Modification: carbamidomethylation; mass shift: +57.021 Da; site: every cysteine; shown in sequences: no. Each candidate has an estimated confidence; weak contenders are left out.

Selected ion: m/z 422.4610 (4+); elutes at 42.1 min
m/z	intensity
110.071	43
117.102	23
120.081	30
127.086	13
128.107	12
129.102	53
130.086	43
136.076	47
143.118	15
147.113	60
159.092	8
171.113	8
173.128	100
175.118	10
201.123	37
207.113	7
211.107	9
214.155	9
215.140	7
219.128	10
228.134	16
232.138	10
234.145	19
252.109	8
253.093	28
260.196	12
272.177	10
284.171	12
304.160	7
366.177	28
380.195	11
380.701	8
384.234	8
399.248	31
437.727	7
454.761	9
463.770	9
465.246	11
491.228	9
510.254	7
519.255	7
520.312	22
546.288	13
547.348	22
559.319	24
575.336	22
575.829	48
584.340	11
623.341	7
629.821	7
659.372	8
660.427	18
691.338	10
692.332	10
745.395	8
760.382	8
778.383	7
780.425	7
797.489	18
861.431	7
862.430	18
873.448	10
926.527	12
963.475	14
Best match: DHLVNAYNHLFESK, firm, 99%
Modified residues: none
Monoisotopic mass: 1685.8162 Da
Backbone bonds with an ion: 10 of 13
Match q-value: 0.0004
Precursor neutral mass: 1685.815 Da
Residues whose order the peaks leave open: D1-H2, N5-A6, F11-E12
Peak assignments: y1 at 147.11, y1-H2O at 129.10, imm Y at 136.08, y1-NH3 at 130.09, imm H at 110.07, imm F at 120.08, b3 at 366.18, b2 at 253.09, y2 at 234.15, b4 at 465.25, y6++ at 380.70, y8++ at 519.26, y4 at 510.25, y5 at 623.34, y7++ at 437.73
Probably co-isolated: VQIEHISSLIK, charge 3, m/z 422.92; its peaks: b2 at 228.13, y2 at 260.20, y5 at 547.35, y6 at 660.43, y7 at 797.49, y8 at 926.53

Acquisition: The study covers Homo sapiens and Mus musculus. The sample: strain: C57BL/6; material: cerebellum; genotype: wild type; extract: whole tissue lysate (8 M urea); method: Orbitrap Exploris 480. Proteins were cut into peptides with trypsin. Frag. method: HCD.